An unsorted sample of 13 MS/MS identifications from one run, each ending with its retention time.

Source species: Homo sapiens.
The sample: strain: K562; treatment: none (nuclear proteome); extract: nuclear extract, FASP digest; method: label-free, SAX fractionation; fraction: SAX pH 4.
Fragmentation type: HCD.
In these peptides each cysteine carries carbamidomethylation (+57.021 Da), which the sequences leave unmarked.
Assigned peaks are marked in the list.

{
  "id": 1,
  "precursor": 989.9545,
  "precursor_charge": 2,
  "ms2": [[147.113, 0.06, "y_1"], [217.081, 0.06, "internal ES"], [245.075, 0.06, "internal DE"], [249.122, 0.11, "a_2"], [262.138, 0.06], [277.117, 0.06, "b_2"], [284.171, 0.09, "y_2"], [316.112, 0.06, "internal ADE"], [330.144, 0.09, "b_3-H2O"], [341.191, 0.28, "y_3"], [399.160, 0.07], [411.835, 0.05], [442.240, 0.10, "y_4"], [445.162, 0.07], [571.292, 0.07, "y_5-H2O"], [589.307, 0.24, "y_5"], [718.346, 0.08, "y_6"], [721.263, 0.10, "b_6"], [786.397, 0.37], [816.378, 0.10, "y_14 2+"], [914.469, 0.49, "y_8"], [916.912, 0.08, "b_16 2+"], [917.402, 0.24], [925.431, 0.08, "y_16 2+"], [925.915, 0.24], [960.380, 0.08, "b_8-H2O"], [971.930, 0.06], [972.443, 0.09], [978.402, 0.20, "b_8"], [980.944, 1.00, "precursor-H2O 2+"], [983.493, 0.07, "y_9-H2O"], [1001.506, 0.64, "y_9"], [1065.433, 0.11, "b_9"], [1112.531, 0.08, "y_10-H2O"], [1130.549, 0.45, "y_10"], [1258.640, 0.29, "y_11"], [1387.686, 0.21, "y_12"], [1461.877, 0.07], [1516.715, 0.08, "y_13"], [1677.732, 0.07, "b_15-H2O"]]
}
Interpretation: EFADEEKESPVEFTGHK (0.99)
Retention time: 38.1 min

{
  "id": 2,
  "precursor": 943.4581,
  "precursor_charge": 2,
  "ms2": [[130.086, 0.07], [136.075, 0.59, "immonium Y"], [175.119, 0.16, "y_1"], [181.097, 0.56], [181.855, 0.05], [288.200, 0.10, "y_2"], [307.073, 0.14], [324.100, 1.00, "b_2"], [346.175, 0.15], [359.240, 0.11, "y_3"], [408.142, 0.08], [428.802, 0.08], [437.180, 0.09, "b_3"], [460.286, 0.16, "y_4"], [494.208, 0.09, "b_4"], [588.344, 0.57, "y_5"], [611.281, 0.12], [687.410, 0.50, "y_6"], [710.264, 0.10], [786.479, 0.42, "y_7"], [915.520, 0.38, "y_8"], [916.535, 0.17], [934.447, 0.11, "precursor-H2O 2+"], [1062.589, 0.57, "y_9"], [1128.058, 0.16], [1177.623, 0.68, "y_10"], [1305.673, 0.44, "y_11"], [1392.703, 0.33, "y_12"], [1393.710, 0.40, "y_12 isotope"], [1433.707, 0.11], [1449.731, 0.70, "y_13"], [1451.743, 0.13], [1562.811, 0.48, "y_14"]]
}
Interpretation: YCLGSQDFEVVQTALR (0.99)
Retention time: 142.8 min

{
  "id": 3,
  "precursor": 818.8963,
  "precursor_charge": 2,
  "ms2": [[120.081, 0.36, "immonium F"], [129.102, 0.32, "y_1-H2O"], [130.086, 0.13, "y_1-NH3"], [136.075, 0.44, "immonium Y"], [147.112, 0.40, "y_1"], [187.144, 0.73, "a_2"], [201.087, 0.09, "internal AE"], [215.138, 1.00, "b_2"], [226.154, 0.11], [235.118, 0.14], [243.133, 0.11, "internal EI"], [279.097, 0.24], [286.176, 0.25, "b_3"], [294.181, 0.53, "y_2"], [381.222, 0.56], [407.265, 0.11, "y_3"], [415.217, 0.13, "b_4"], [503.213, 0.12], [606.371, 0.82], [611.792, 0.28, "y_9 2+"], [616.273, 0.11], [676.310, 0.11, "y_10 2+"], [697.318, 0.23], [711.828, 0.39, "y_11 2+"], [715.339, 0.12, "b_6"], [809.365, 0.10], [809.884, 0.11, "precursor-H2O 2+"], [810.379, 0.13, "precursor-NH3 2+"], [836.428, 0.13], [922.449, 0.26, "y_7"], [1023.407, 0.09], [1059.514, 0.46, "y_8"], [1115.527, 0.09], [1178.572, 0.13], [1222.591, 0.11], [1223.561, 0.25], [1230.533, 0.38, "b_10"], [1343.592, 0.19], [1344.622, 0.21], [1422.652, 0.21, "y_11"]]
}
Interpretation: TLAEYHEQEEIFK (0.99)
Retention time: 50.6 min

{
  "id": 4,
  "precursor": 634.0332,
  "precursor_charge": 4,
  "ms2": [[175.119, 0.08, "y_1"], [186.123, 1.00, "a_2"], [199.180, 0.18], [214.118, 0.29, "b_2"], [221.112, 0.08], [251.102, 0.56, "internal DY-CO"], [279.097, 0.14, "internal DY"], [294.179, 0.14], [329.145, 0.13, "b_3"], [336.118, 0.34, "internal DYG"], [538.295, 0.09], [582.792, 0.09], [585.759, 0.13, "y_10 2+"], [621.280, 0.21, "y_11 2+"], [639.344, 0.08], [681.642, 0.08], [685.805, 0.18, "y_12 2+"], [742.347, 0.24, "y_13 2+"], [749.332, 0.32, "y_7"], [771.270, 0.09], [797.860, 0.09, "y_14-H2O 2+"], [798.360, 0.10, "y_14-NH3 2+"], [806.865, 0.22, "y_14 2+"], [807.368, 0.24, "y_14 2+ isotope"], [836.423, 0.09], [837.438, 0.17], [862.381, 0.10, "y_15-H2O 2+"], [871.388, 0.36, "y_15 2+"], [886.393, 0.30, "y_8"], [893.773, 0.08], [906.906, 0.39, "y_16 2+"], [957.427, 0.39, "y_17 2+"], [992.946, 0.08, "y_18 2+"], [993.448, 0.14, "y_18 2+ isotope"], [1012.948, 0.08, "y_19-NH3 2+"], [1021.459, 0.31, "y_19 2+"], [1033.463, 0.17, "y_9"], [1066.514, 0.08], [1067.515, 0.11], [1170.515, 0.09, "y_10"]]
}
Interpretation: NVDYGATAEELEAHFHGCGSVNR (0.99)
Retention time: 100.0 min

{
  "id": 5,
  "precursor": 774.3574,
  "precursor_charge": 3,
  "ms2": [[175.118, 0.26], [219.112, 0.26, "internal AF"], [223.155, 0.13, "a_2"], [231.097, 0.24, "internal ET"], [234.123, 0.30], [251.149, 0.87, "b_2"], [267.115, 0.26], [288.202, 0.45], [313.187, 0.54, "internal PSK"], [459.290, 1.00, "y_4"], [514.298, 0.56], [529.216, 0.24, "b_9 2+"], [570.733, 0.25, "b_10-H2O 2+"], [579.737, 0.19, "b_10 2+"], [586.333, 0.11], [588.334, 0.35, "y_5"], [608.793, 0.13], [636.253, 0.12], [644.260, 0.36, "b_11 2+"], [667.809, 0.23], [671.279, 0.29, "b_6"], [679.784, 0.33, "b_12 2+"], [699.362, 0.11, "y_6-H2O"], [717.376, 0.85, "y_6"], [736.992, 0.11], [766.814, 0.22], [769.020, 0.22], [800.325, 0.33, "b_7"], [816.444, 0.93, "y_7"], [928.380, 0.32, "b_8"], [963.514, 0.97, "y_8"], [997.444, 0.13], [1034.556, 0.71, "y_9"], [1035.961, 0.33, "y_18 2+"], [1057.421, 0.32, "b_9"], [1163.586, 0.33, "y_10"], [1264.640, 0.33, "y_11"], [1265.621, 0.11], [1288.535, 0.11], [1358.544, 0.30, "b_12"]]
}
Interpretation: LHGM[Oxidation]SEEQETEAFVEEPSKK (0.99)
Retention time: 30.0 min

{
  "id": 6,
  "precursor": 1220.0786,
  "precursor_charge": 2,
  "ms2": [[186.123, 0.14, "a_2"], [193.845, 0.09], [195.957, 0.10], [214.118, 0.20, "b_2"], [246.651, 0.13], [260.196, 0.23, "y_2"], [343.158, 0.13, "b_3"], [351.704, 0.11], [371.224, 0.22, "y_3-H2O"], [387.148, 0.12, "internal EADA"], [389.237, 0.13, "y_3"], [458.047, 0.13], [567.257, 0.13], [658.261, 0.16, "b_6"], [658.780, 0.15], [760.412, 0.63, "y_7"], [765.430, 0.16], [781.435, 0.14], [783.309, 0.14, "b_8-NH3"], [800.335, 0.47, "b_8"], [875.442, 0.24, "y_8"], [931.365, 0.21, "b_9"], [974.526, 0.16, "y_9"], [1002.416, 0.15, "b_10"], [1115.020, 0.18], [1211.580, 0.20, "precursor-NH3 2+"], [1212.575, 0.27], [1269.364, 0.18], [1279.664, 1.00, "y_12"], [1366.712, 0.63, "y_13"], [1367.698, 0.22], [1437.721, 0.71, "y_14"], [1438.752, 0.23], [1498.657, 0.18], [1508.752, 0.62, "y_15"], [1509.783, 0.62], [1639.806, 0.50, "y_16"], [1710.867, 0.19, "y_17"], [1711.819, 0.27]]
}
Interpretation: NVEEADAAMAASPHAVDGNTVELK (0.99)
Retention time: 66.7 min

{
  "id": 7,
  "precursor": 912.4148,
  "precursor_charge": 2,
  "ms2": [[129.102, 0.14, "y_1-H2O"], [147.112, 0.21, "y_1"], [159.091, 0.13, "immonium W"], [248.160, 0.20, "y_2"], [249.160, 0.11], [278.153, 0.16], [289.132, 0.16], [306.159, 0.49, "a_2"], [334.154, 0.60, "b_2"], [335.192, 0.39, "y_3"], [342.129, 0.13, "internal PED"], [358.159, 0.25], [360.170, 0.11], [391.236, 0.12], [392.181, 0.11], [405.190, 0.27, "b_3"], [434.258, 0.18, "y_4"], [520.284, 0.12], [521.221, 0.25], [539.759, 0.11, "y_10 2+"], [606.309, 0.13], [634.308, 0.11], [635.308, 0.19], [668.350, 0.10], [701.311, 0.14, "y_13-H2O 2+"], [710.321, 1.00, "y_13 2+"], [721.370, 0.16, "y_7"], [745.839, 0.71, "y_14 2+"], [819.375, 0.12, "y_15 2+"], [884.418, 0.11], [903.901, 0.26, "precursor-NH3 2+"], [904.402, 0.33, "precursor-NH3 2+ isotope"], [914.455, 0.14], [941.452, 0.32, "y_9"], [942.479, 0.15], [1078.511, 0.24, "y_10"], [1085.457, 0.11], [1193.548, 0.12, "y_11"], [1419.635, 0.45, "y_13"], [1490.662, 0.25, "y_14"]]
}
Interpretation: WFAPEDHGYGTEVSTK (0.99)
Retention time: 52.7 min

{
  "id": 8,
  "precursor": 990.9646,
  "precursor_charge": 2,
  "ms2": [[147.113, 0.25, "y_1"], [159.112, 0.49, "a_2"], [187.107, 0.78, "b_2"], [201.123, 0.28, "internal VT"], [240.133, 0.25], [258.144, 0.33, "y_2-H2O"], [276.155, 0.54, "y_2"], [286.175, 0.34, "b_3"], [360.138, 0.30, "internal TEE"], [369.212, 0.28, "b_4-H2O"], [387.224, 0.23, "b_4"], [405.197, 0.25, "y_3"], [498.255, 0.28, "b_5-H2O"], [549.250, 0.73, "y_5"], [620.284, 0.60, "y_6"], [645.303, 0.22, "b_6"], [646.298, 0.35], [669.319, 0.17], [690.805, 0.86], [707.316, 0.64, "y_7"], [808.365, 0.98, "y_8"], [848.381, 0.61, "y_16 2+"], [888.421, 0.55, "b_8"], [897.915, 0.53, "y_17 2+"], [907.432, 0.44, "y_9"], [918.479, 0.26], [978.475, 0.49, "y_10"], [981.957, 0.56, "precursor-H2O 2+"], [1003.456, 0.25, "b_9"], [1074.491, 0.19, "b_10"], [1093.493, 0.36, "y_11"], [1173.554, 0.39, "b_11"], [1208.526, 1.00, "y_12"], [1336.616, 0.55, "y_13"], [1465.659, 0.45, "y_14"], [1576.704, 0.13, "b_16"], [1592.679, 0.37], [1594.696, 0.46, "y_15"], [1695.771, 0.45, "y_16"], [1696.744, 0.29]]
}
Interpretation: SVVTEEKDDAVTSAGSEEK (0.99)
Retention time: 21.7 min

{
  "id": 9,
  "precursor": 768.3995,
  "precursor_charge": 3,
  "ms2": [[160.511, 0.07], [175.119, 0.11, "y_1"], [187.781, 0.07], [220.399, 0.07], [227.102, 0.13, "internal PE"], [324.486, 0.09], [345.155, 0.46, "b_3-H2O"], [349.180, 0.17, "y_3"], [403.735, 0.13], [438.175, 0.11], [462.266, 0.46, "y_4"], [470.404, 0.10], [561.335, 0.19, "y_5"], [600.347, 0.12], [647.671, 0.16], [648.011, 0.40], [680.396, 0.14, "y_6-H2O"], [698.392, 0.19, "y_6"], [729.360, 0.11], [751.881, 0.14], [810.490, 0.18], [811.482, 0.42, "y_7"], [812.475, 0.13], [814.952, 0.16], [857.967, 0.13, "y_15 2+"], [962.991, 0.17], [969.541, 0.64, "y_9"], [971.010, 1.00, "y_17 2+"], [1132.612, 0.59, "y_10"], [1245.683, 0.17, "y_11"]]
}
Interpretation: FSQPENQNLLYSALHVLSSR (0.99)
Retention time: 194.4 min

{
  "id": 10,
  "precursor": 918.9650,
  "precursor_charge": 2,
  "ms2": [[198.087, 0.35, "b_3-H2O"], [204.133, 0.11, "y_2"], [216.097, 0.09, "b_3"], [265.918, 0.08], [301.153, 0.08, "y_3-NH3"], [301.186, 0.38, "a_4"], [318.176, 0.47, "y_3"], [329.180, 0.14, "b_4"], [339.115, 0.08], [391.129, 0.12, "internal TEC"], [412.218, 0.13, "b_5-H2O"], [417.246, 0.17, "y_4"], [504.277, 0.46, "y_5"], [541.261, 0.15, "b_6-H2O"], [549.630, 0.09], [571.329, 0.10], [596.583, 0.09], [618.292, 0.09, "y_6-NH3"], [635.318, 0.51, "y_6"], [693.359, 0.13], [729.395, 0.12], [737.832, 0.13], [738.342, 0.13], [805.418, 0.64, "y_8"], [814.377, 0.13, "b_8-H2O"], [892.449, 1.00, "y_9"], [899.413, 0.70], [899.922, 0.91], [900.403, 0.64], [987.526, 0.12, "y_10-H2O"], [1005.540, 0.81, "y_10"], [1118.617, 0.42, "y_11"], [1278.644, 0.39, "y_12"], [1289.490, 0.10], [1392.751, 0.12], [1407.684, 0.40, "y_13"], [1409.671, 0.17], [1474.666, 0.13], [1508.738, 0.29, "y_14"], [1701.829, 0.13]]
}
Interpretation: GTGLTECILSGIMSVNGK (0.99)
Retention time: 182.3 min

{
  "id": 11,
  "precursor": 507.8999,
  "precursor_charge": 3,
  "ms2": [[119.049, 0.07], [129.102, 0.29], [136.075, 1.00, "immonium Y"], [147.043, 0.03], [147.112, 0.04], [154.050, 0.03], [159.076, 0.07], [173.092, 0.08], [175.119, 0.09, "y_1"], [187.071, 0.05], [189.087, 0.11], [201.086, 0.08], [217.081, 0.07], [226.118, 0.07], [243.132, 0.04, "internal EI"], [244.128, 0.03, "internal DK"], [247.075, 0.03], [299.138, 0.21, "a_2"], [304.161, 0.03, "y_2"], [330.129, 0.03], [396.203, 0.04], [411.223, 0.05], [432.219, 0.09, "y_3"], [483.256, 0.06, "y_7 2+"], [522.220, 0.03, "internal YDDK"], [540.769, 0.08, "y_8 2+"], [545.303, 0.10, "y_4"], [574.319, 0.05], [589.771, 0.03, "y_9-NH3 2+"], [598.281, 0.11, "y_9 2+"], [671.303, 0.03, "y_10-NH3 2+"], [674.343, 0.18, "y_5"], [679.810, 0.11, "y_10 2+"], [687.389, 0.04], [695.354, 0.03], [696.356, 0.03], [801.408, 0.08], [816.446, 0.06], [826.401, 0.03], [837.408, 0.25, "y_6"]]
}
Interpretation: YYDDKYEIQER (0.99)
Retention time: 25.6 min

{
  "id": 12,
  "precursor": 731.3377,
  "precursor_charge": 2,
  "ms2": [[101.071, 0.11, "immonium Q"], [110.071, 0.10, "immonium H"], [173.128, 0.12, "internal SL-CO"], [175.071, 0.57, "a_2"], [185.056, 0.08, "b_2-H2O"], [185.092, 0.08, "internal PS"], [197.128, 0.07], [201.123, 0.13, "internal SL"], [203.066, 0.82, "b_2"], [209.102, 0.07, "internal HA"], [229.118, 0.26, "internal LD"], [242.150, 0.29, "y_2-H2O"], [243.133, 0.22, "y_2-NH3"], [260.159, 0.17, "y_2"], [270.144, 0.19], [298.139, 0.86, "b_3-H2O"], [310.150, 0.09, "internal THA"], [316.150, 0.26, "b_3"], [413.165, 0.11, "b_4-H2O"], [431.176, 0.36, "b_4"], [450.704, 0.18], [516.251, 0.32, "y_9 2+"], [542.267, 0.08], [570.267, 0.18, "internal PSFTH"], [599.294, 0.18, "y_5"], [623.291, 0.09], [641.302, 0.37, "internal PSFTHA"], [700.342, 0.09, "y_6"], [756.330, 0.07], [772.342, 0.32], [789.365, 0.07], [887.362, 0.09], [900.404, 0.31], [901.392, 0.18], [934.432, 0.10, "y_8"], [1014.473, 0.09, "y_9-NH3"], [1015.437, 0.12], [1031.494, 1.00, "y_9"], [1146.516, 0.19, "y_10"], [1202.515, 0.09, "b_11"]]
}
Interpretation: DSLDPSFTHAMQL (0.99)
Retention time: 125.6 min

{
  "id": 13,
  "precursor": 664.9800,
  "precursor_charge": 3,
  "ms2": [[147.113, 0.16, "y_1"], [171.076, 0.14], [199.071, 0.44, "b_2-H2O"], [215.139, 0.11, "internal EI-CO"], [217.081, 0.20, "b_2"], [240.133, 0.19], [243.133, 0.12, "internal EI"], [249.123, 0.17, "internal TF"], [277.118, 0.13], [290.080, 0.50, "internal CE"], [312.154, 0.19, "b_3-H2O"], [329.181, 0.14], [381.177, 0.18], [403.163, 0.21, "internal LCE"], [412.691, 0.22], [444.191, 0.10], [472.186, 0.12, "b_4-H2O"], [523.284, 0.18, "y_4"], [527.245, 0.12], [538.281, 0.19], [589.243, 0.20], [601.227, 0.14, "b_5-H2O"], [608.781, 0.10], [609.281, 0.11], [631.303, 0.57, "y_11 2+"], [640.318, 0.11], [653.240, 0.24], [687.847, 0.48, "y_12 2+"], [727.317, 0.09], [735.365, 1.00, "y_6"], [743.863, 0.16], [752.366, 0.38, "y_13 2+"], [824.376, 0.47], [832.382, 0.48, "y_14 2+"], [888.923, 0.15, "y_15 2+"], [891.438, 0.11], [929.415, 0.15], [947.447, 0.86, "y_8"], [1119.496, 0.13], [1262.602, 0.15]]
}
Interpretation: ESLCEIGEKPDPDQTFK (0.99)
Retention time: 53.5 min